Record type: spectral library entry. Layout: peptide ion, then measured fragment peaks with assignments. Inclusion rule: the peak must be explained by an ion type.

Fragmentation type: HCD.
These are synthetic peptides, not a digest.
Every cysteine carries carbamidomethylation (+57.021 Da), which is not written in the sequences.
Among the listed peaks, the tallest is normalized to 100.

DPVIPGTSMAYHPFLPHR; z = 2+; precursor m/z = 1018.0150
110.071:10 = H immonium;169.133:12 = int PV-CO;175.119:24 = y1;185.092:13 = a2;197.128:16 = int PV;
213.087:39 = b2;284.161:12 = a3;294.147:9 = b3-H2O;312.155:100 = b3;409.230:25 = y3;
425.238:11 = b4;766.435:41 = y6;805.903:11 = y14^2;903.493:22 = y7;1066.555:15 = y8;
1137.590:13 = y9;1268.642:15 = y10;1513.721:9 = b14;1610.784:71 = y14
Est. probability: 99%

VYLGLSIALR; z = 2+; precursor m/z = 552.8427
136.076:18 = Y immonium;173.129:1 = int LS-CO;175.119:3 = y1;201.123:1 = int LS;235.144:65 = a2;
249.161:3 = int YL-CO;263.139:62 = b2;277.155:3 = int YL;284.196:2 = int LGL;288.203:2 = y2;
334.176:3 = int YLG;336.723:1 = y6^2;359.240:13 = y3;371.229:2 = int LGLS;376.222:8 = b3;
405.249:2 = a4;412.771:2 = y8-H2O^2;421.775:8 = y8^2;433.245:7 = b4;447.260:3 = int YLGL;
472.324:17 = y4;503.309:6 = y9^2;518.333:5 = a5;543.841:2 = p-H2O^2;546.330:4 = b5;
559.356:36 = y5;615.352:2 = b6-H2O;633.363:2 = b6;672.441:11 = y6;711.452:1 = y7-H2O;
729.461:73 = y7;842.546:100 = y8;1005.607:11 = y9
Est. probability: 99%

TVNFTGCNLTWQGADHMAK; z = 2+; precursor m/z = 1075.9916
110.071:22 = H immonium;120.081:23 = F immonium;129.102:16 = y1-H2O;133.042:7 = C(cam) immonium;173.129:100 = a2;
201.123:76 = b2;214.116:12 = int VN;218.150:16 = y2;234.124:51 = int NF-CO;253.092:13 = int DH;
262.119:36 = int NF;269.106:39 = int HM;315.167:77 = b3;349.189:31 = y3;486.249:79 = y4;
601.273:20 = y5;672.315:18 = y6;729.334:83 = y7;839.390:22 = y8-H2O;840.366:33 = y8-NH3;
857.398:16 = y8;1043.473:52 = y9;1126.512:13 = y10-H2O;1144.519:42 = y10;1588.696:16 = y14
Est. probability: 99%

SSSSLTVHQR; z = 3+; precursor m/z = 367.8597
110.071:10 = H immonium;147.077:89 = a2;157.061:12 = b2-H2O;173.128:22 = int SL-CO;175.072:47 = b2;
175.119:17 = y1;201.123:8 = int SL;215.138:4 = int LT;220.622:16 = y3^2;244.093:15 = b3-H2O;
284.160:3 = int SLT-H2O;286.150:4 = y2-NH3;288.154:5 = int SSL;302.168:5 = int SLT;303.178:25 = y2;
320.680:30 = y5^2;377.221:27 = y6^2;411.731:13 = y7-H2O^2;420.739:25 = y7^2;423.206:4 = y3-NH3;
440.236:67 = y3;455.249:11 = y8-H2O^2;464.255:37 = y8^2;507.769:11 = y9^2;539.305:53 = y4;
640.353:100 = y5;753.435:22 = y6;840.470:9 = y7
Est. probability: 99%